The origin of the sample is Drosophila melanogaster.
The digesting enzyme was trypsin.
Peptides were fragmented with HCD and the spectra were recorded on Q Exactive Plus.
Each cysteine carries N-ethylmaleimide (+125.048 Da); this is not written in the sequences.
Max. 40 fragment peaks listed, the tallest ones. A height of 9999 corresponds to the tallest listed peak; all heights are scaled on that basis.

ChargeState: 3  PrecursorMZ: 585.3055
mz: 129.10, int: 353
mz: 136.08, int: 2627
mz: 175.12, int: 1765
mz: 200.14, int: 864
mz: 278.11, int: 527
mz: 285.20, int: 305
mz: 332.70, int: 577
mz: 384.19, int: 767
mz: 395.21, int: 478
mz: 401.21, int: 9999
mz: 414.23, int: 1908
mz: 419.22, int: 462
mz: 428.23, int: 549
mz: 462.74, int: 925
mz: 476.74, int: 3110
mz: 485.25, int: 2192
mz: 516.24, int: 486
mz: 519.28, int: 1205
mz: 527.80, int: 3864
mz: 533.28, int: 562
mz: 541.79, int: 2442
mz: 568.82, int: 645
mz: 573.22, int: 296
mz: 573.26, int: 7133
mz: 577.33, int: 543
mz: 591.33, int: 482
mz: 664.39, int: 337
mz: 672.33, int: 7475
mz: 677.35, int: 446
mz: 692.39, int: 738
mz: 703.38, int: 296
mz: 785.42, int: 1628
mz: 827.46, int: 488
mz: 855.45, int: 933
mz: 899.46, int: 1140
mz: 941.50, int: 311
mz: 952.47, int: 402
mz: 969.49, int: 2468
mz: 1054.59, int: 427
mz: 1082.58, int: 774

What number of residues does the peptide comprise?
Residue count: 14.

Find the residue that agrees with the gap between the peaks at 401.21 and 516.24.
Gap 115.03: aspartate (D), residue mass 115.03.

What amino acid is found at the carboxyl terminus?
R (arginine).

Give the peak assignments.
175.12,y1
401.21,y3
516.24,y4
573.26,y5
672.33,y6
785.42,y7
899.46,y8
285.20,b2
692.39,b5
855.45,b6
428.23,b6 2+
969.49,b7
485.25,b7 2+
1082.58,b8
541.79,b8 2+
591.33,b9 2+
677.35,b11 2+
384.19,y3-NH3
419.22,b6-H2O 2+
952.47,b7-NH3
476.74,b7-NH3 2+
533.28,b8-NH3 2+
664.39,a5
827.46,a6
941.50,a7
1054.59,a8
278.11,int. YN
136.08,Imm-Y

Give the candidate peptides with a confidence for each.
KRFPYYNIVGDPER
Conf.: 99%
Lower-ranked matches: none in contention

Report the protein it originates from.
Hypoxia up-regulated protein 1 (Grp170, O46067), residues 105 to 118 (other genes whose proteins hold it: 1).

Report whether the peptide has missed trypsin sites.
Cleavage was missed after K1 and R2, for a total of 2.

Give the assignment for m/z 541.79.
That's b8 2+ at m/z 541.79, in other words the first 8 residues (KRFPYYNI), charge 2+.